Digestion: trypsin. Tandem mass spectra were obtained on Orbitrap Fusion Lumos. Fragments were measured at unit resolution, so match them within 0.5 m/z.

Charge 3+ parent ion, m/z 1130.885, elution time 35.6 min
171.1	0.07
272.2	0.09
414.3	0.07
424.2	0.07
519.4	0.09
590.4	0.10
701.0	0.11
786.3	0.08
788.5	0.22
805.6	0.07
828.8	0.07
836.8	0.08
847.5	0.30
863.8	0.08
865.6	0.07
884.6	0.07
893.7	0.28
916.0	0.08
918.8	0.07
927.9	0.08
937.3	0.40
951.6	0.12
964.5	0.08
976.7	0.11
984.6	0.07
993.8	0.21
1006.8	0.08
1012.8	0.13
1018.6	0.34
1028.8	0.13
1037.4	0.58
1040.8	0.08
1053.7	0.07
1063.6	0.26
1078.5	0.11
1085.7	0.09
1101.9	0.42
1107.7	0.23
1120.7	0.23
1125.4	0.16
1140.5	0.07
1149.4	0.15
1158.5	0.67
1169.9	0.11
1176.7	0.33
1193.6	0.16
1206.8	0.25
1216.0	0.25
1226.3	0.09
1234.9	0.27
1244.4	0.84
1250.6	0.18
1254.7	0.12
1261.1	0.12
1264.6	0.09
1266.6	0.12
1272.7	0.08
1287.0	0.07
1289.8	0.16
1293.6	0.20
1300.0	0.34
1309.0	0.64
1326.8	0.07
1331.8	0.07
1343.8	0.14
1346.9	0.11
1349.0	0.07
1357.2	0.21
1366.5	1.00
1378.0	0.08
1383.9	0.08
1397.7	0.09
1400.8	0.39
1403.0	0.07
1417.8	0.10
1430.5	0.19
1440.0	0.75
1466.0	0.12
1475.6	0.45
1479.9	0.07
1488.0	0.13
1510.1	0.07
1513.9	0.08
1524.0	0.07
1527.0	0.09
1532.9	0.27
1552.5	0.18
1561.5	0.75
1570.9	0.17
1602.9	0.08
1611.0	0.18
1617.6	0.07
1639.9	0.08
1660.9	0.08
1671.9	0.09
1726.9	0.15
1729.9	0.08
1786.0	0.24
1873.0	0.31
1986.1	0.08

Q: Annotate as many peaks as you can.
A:
y5 519.4
y6 +A 590.4
y8 +PT 788.5
y9 +Y 951.6
y10 +R 1107.7
y11 +V 1206.8
y12 +H 1343.8
y13 +G 1400.8
y13²⁺ 701.0
y14 +I 1513.9
y15 +G 1570.9
y16 +T 1671.9
y16²⁺ 836.8
y18 +GG 1786.0
y18²⁺ 893.7
y19 +S 1873.0
y19²⁺ 937.3
y20 +L 1986.1
y20²⁺ 993.8
y21²⁺ +S 1037.4
y22²⁺ +E 1101.9
y23²⁺ +L 1158.5
y24²⁺ +D 1216.0
y25²⁺ +G 1244.4
y26²⁺ +E 1309.0
y27²⁺ +D 1366.5
y28²⁺ +F 1440.0
y29²⁺ +A 1475.6
y30²⁺ +D 1532.9
y31²⁺ +G 1561.5
y32²⁺ +V 1611.0
b2 +GL 171.1
y12-NH3 1326.8
y13-NH3 1383.9
y18-H2O²⁺ 884.6
y23-H2O²⁺ 1149.4
y30-H2O²⁺ 1524.0
y31-H2O²⁺ 1552.5
b5-H2O 424.2
a5 414.3
precursor-H2O³⁺ 1125.4

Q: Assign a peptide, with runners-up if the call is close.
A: {"GLVGDAFDEGDLESLSGGTGIGHVRYPTAGSLDK": "confident, 99%"}

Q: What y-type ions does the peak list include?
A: y5, y6, y8, y9, y10, y11, y12, y13, y14, y15, y16, y18, y19, y20, y21, y22, y23, y24, y25, y26, y27, y28, y29, y30, y31 and y32.

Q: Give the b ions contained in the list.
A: b2.

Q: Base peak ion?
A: mz=1366.5; ion=y27²⁺; description=the last 27 residues (DEGDLESLSGGTGIGHVRYPTAGSLDK), charge 2+